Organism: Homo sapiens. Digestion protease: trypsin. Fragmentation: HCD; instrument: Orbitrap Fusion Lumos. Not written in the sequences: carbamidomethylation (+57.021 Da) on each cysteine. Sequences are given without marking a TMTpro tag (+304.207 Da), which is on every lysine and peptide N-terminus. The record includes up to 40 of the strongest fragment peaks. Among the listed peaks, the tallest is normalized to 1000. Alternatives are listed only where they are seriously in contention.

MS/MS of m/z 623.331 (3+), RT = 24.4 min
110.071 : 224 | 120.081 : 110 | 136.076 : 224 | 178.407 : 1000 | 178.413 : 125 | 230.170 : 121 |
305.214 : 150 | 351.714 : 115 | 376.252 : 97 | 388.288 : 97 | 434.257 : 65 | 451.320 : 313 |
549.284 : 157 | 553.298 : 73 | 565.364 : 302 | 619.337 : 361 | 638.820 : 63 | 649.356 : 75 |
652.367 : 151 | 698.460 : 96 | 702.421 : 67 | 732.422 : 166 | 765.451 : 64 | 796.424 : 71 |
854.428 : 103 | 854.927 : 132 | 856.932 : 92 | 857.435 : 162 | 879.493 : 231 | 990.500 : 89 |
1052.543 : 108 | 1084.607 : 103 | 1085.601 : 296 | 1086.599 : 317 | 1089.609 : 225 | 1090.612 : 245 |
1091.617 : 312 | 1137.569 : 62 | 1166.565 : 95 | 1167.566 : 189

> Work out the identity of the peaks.
451.320 [y1 +K]; 565.364 [y2 +N]; 702.421 [y3 +H]; 351.714 [y3²⁺]; 376.252 [b1 +A]; 619.337 [b3 +QD]; 732.422 [b4 +L]; 879.493 [b5 +F]; 1166.565 [b8 +GDD]; 110.071 [immonium H]; 120.081 [immonium F]; 305.214 [cleaved tag]

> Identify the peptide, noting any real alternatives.
AQDLFGDDHNK
Confidence: 99%

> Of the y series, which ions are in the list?
y1, y2 and y3.